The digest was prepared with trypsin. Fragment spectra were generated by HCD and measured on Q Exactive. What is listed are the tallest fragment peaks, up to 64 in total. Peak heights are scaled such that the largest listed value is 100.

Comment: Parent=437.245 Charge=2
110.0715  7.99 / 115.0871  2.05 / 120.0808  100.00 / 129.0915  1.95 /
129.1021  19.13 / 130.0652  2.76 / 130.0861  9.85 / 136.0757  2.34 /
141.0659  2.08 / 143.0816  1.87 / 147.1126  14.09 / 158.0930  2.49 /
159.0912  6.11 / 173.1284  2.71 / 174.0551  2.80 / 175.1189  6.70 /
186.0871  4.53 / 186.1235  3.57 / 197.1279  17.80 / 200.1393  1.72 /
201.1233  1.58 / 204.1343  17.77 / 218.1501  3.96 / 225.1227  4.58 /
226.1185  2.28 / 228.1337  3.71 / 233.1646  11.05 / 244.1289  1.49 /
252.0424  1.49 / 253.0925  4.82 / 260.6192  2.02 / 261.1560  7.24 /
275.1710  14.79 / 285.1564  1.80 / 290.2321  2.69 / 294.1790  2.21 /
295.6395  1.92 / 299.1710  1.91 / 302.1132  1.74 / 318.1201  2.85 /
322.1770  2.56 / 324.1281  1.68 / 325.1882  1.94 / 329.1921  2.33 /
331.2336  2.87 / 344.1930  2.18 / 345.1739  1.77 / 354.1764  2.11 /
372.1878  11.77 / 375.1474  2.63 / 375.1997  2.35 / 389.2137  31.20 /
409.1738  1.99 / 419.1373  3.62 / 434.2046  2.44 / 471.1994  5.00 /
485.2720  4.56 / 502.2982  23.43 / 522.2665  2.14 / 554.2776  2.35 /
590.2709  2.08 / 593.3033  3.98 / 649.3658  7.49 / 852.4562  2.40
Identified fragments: imm. F (120.0808), y1-H2O (129.1021), y1-NH3 (130.0861), y1 (147.1126), int NA-CO (158.0930), int NA (186.0871), y2-H2O (186.1235), a2 (197.1279), int LN-CO (200.1393), y2 (204.1343), b2 (225.1227), int LN (228.1337), y3 (275.1710), int LNA (299.1710), y6++ (325.1882), a3 (344.1930), b3-H2O (354.1764), b3 (372.1878), int FLN (375.1997), y4 (389.2137), b4 (485.2720), y5 (502.2982), y6 (649.3658)
Top candidate: [-17.0265]-QLFLNAGK
Probability: 0.99
Formula: C41H64N10O11
Monoisotopic mass: 872.4756 Da
Bonds covered: 6 of 7
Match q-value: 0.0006
Neutral mass: 872.475 Da
Order not shown by the fragments: Q1-L2